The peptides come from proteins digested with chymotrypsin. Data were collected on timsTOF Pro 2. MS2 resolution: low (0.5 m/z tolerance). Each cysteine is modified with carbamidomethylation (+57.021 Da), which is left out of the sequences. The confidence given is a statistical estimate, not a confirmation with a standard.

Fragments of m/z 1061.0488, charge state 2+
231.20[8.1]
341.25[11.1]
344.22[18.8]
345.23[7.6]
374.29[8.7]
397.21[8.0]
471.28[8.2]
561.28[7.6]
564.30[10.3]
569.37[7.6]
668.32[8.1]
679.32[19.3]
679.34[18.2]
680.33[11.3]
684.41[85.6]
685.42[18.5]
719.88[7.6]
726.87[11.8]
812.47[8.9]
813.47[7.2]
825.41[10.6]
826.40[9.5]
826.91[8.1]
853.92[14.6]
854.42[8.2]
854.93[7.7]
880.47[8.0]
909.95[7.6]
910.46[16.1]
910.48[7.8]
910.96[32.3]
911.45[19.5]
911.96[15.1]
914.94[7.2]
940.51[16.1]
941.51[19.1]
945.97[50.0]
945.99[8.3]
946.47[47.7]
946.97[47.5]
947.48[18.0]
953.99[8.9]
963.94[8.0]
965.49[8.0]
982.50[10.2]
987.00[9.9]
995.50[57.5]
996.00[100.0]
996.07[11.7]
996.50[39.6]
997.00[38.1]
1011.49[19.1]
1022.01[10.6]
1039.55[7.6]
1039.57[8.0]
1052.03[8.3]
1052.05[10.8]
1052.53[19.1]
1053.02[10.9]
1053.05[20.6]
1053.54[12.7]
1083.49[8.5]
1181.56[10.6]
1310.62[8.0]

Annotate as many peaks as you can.
| m/z | ion |
|---|---|
| 231.20 | y2 |
| 344.22 | b3 |
| 397.21 | y4-H2O |
| 564.30 | b5 |
| 569.37 | y6-H2O |
| 679.32 | b6 |
| 684.41 | y7 |
| 685.42 | y7 13C |
| 812.47 | y8 |
| 825.41 | b15^2 |
| 826.40 | b7 |
| 853.92 | b16^2 |
| 880.47 | y17-H2O^2 |
| 910.46 | b17^2 |
| 940.51 | y9 |
| 945.97 | b18^2 |
| 953.99 | y18^2 |
| 996.00 | b19^2 |
| 1011.49 | b9 |
| 1039.57 | y10 |
| 1052.05 | precursor-H2O^2 |
| 1181.56 | b11 |

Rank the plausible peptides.
1) NTKYGDFGKAVQQPDGLAVL: 99%

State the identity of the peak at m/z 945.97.
The m/z 945.97 peak is b18^2, meaning the first 18 residues (NTKYGDFGKAVQQPDGLA), charge 2+.

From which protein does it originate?
Carbonic anhydrase 2 (CA2, P00918), residues 124 to 143.

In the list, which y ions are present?
y2, y7, y8, y9, y10 and y18.